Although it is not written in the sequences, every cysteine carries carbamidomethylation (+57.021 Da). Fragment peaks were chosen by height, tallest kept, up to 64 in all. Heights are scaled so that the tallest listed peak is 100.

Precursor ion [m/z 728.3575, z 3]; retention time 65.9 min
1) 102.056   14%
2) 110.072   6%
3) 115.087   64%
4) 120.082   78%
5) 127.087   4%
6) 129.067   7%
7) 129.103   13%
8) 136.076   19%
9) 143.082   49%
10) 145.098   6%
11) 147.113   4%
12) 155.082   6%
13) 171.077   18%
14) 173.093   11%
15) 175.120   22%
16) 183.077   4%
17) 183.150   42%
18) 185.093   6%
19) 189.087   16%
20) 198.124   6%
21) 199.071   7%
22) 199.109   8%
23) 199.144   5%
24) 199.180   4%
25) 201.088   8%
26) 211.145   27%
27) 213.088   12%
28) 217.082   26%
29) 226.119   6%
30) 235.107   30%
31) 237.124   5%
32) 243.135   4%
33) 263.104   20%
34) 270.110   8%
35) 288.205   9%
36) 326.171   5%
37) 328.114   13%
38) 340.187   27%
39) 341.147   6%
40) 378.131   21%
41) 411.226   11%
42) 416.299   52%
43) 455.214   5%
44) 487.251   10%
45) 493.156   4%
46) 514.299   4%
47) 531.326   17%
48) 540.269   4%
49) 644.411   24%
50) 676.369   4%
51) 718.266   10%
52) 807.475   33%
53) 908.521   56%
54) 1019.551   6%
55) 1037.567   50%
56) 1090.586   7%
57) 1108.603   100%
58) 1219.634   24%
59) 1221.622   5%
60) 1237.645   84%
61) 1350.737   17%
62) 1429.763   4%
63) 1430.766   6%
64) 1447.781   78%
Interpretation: AATDFDDPLEAETYLDKLR
Posterior probability: 0.99
Other contenders: none close
Monoisotopic mass: 2182.0430 Da | Error: +3.5 ppm | Intensity explained: 91% | Backbone bonds with an ion: 13 of 18 | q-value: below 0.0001 | Observed mass: 2182.051 Da | Order not shown by the fragments: T3-D7
Fragment ions: imm E at 102.06; a2 at 115.09; imm F at 120.08; imm Y at 136.08; b2 at 143.08; internal AT-CO at 145.10; internal AT-H2O at 155.08; internal AT at 173.09; y1 at 175.12; internal EA-H2O at 183.08; internal PL-CO at 183.15; internal DP-CO at 185.09; internal TD-CO at 189.09; internal TD-H2O at 199.07; internal EA at 201.09; internal PL at 211.15; internal DP at 213.09; internal TD at 217.08; b3-H2O at 226.12; internal DF-CO at 235.11; internal LE at 243.14; internal DF at 263.10; y2 at 288.21; internal DPL at 326.17; internal DDP at 328.11; internal PLE at 340.19; b4-H2O at 341.15; internal DFD at 378.13; internal PLEA at 411.23; y3 at 416.30; internal DPLE at 455.21; internal DFDD at 493.16; y4-NH3 at 514.30; y4 at 531.33; internal PLEAE at 540.27; y5 at 644.41; b7-H2O at 718.27; y6 at 807.48; y7 at 908.52; y8-H2O at 1019.55; y8 at 1037.57; y9-H2O at 1090.59; y9 at 1108.60; y10-H2O at 1219.63; y10 at 1237.65; y11 at 1350.74; y12-H2O at 1429.76; y12-NH3 at 1430.77; y12 at 1447.78

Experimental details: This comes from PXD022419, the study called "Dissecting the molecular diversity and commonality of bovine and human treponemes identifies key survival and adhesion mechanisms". Experimental condition: material: cell pellet. Peptides were generated by digestion with trypsin. Acquisition instrument: Q Exactive.